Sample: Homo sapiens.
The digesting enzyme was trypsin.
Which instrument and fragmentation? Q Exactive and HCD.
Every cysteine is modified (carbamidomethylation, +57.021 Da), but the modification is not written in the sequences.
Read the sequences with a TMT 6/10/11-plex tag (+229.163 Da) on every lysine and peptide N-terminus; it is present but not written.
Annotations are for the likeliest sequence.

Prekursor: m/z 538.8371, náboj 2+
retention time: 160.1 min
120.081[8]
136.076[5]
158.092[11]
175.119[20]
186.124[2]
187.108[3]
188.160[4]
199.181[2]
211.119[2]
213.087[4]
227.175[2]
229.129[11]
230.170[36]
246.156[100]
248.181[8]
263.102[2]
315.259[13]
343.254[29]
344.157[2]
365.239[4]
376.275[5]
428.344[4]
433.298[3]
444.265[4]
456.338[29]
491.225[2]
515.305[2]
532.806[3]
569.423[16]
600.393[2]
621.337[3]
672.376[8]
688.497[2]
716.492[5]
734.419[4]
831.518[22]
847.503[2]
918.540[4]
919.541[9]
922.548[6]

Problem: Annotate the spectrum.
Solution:
  246.156 y2
  230.170 whole tag
  456.338 b2
  343.254 b1
  831.518 b5
  175.119 y1
  569.423 b3
  315.259 a1
  158.092 y1-NH3
  229.129 y2-NH3
  120.081 immonium F
  716.492 b4
  734.419 y6
  428.344 a2
  621.337 y5
  491.225 y4-NH3
  344.157 y3-NH3
  199.181 internal II-CO
  263.102 internal FD
  227.175 internal II
  688.497 a4

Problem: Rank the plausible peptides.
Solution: LIIFDAR
Match probability: 0.99
Also possible: -

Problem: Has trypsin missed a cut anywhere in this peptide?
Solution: No, none.

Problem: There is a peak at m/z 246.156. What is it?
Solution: The peak at m/z 246.156 is assigned to y2, which represents the last 2 residues (AR), charge 1+.

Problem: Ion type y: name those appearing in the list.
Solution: y1, y2, y5 and y6.